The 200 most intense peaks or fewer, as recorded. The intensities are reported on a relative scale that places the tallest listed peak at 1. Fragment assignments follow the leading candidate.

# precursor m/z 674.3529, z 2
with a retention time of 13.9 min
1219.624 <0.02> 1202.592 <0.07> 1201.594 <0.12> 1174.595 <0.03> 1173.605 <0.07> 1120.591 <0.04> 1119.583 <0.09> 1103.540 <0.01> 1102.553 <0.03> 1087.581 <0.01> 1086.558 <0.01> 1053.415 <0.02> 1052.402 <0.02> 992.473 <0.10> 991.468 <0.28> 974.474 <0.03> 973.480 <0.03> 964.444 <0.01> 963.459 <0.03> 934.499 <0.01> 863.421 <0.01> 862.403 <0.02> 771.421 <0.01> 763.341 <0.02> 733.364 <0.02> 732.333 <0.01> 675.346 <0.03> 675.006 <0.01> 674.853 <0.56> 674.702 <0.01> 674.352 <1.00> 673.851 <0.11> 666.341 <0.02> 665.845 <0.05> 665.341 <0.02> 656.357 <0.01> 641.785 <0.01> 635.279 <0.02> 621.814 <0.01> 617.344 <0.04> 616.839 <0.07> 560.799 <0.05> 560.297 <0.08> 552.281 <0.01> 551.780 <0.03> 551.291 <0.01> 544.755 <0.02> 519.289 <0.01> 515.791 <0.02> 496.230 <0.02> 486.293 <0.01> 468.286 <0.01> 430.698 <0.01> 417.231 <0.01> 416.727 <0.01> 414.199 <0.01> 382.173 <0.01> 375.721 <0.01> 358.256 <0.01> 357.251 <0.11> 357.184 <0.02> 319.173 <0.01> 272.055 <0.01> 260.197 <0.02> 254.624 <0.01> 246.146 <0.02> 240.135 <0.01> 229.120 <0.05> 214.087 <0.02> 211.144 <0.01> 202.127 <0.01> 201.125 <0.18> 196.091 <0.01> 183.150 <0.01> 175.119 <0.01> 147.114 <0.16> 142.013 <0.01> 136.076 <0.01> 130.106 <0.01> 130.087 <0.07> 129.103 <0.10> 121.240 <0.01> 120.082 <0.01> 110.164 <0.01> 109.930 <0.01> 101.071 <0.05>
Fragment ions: y_1 at 147.114 | y_2 at 260.197 | y_3 at 357.251 | y_4 at 486.293 | y_7 at 934.499 | y_9 at 1119.583 | y_9++ at 560.297 | y_10++ at 616.839 | b_2 at 229.120 | b_3 at 357.184 | b_4 at 414.199 | b_6 at 733.364 | b_7 at 862.403 | b_8++ at 496.230 | b_9++ at 544.755 | b_10 at 1201.594 | y_1-H2O at 129.103 | y_1-NH3 at 130.087 | y_4-H2O at 468.286 | y_9-NH3 at 1102.553 | y_9-H2O++ at 551.291 | y_9-NH3++ at 551.780 | a_2 at 201.125 | prec-H2O++ at 665.341 | prec-NH3++ at 665.845 | prec++ at 674.352 | internal PL-CO at 183.150 | internal PL at 211.144 | imm(Q) at 101.071 | imm(Y) at 136.076 | y_1-H2O 13C at 130.106 | a_2 13C at 202.127 | y_3 13C at 358.256 | y_9-NH3++ 13C at 552.281 | y_9++ 13C at 560.799 | y_10++ 13C at 617.344 | prec-NH3++ 13C at 666.341 | prec++ 13C at 674.853 | y_9 13C at 1120.591 | b_10 13C at 1202.592
Plausible peptides: {"DIQGYREEPLK": "99%"}
Elemental formula: C59H94N16O20; Error: +6.1 ppm; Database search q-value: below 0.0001; Protein's organism: Acididesulfobacillus acetoxydans; Neutral mass: 1346.691 Da; Order not shown by the fragments: Y5-R6

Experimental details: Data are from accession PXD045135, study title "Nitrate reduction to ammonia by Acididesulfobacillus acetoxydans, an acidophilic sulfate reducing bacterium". Species: Acididesulfobacillus acetoxydans. Sample conditions: strain: DSM 29876; material: cells; medium: anoxic basal medium with glycerol and yeast extract; time: mid-exponential phase; treatment: nitrate as electron acceptor (20 mM nitrate). Digestion enzyme: trypsin. MS/MS on Orbitrap Exploris 480, fragmentation by HCD.